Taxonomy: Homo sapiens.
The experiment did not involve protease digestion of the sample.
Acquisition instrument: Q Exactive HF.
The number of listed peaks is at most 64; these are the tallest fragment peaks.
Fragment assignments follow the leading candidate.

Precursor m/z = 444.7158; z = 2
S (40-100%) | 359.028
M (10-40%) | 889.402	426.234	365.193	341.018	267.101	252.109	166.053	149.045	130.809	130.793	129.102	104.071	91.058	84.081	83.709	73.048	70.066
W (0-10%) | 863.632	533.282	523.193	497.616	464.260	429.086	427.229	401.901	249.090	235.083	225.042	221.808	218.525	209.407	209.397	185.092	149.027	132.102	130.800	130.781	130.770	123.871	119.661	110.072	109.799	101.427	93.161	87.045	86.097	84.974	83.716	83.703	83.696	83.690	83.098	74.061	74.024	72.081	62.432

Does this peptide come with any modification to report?
Yes. Modification entry: oxidation on M8.

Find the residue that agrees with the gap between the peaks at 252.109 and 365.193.
Subtraction gives 113.084, which matches the residue mass of leucine or isoleucine (L/I) (113.084).

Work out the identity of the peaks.
72.081: imm V, 74.061: imm T, 86.097: imm L/I, 110.072: imm H, 166.053: y1, 235.083: b2-NH3, 249.090: y2-H2O, 252.109: b2, 267.101: y2, 365.193: b3, 464.260: b4, 533.282: b5-H2O

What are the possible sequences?
NHLVSATM[+15.9949] (prob. 99%)

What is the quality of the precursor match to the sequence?
The mass error is -0.1 ppm, as the calculated m/z is 444.7158.